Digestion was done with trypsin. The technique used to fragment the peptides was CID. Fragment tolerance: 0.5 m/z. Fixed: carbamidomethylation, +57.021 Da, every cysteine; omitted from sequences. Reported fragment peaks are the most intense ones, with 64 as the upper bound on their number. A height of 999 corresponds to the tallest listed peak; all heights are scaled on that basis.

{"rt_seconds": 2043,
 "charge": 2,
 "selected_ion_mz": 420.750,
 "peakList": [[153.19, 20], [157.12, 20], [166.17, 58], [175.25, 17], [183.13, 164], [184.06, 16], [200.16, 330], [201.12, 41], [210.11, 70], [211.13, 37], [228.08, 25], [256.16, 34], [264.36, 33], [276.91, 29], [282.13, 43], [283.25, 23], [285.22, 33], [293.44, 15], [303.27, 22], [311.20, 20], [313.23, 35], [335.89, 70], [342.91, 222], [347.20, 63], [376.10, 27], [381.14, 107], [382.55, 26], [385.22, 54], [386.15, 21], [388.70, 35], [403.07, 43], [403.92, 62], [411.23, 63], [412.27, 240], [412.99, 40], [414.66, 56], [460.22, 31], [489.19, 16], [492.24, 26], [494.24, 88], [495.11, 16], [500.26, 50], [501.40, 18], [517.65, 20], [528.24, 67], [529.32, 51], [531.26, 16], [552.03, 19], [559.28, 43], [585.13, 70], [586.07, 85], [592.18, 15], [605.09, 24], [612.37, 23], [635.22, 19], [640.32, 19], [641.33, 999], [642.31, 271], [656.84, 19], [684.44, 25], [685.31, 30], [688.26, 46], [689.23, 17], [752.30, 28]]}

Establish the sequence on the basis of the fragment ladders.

Precursor at m/z 420.750 and 2+, hence neutral mass 839.485 Da.

We read the y series from the C-terminus, starting from water plus a proton (19.018):
y? 282.13: +263.11 = a gap, left open
y? 381.14: +99.01 = V
y? 494.24: +113.10 = L/I
y? 641.33: +147.09 = F
Gap from the last y ion to MH+: 199.16 = a gap consistent with A + K/Q

b series, reading in from the N-terminus, initial value a proton (1.007):
b2 200.16: +199.15 = a gap consistent with A + K/Q
b3 347.20: +147.04 = F
b4 460.22: +113.02 = L/I
b5 559.28: +99.06 = V
b6 688.26: +128.98 = E
From the last b ion to the whole peptide (MH+ - H2O): 134.22 = a gap, left open

Combined: [gap 199.15]FLVE[gap 134.22]. These steps give only the mass of each gap. L stands for leucine or isoleucine, which have the same mass.

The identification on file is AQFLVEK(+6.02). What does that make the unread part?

199.15 Da is AQ, whose residues add up to 199.096.
134.22 Da is K(+6.02), whose residues add up to 134.115.
Whole peptide: calculated 839.485 Da, measured 839.485.

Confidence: 99%
Annotated peaks: b2-NH3 = 183.13, b2 = 200.16, y2 = 282.13, b3 = 347.20, y3 = 381.14, y6++ = 385.22, b4 = 460.22, y4 = 494.24, y4 M+1 = 495.11, b5 = 559.28, y5 = 641.33, y5 M+1 = 642.31, b6 = 688.26, b6 M+1 = 689.23